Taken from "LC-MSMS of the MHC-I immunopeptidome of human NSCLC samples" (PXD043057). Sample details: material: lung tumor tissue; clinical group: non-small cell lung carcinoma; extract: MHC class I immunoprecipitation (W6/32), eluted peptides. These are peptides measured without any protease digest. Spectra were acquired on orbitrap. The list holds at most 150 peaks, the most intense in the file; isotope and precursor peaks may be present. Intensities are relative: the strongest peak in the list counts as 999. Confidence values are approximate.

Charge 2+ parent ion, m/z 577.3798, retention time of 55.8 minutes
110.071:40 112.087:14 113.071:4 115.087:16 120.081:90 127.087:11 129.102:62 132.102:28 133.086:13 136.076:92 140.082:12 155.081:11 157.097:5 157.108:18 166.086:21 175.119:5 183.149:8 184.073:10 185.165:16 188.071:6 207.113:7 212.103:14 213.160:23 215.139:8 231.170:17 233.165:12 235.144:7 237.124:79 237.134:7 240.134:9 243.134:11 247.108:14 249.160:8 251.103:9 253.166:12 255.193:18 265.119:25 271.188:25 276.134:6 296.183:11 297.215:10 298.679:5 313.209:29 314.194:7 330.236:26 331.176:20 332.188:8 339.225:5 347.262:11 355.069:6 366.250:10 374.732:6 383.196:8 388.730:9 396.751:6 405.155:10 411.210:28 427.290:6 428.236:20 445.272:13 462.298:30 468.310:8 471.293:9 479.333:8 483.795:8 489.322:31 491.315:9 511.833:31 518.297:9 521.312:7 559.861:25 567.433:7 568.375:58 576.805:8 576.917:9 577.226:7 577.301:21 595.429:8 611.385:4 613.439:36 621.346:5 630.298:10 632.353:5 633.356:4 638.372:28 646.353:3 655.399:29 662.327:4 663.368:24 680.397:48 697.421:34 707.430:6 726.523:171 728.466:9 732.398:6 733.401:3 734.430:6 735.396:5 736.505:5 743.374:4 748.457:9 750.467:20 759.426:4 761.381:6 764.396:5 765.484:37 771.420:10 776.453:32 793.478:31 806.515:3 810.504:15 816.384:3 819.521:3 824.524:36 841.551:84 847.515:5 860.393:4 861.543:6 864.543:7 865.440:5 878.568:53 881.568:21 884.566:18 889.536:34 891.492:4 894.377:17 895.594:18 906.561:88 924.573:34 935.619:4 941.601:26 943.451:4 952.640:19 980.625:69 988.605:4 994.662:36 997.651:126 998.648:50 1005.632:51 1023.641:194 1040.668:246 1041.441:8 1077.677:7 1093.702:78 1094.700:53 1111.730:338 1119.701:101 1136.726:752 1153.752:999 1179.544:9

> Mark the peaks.
y1: 132.102
y2: 231.170
y5: 613.439
y6: 726.523
y7: 841.551
y8: 997.651
b2: 313.209
b3: 428.236
b5: 697.421
b6: 810.504
b7^2+: 462.298
b8^2+: 511.833
y2-H2O: 213.160
y7-NH3: 824.524
y8-NH3: 980.625
b2-NH3: 296.183
b3-NH3: 411.210
b5-NH3: 680.397
b6-NH3: 793.478
b6-H2O^2+: 396.751
b7-NH3: 906.561
b8-NH3: 1005.632
prec-H2O^2+: 568.375
prec: 1153.752
immonium R-NH3: 112.087
y8 iso1: 998.648

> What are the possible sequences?
RRDIRILVL
Conf.: 0.99

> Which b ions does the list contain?
b2, b3, b5, b6, b7 and b8.